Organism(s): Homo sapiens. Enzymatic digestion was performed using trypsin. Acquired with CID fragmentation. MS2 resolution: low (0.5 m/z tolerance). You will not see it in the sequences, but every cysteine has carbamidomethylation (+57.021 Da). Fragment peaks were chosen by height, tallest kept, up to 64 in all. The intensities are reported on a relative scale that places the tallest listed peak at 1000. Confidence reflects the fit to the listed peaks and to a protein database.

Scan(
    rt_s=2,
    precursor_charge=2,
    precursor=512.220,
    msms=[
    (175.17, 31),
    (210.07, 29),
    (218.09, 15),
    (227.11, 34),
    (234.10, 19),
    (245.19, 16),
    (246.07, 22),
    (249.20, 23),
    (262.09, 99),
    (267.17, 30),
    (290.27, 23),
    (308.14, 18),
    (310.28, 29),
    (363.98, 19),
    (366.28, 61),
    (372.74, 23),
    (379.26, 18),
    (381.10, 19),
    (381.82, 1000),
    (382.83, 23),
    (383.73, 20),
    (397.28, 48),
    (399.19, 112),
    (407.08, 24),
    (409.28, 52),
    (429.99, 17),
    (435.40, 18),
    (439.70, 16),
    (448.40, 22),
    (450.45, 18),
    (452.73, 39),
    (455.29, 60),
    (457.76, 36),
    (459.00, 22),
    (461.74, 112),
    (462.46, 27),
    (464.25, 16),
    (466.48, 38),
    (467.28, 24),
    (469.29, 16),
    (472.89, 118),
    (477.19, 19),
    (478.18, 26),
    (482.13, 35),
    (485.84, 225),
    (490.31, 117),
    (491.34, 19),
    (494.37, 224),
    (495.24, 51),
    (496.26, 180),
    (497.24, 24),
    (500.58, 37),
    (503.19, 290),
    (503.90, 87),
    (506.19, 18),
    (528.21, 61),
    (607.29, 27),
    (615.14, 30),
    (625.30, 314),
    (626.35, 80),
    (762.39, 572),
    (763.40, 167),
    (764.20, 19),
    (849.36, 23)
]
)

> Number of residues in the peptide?
Residue count: 8.

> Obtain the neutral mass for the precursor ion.
Using (m/z − 1.00728) × 2, the mass is 1022.425 Da.

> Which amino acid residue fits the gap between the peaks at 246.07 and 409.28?
The gap amounts to 163.21; the matching residue is tyrosine (Y) at residue mass 163.06.

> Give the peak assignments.
175.17 y1 +R; 246.07 y2 +A; 409.28 y3 +Y; 496.26 y4 +S; 625.30 y5 +E; 762.39 y6 +H; 381.82 y6²⁺; 461.74 y7²⁺ +C; 262.09 b2 +TC; 399.19 b3 +H; 528.21 b4 +E; 849.36 b7 +SYA; 478.18 y4-H2O; 607.29 y5-H2O; 503.19 precursor-H2O²⁺; 497.24 y4 iso1; 626.35 y5 iso1; 763.40 y6 iso1

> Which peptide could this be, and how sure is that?
TCHESYAR (confidence 0.99)

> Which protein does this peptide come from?
Mannosyl-oligosaccharide 1,2-alpha-mannosidase IC (MAN1C1, Q9NR34), residues 484 to 491.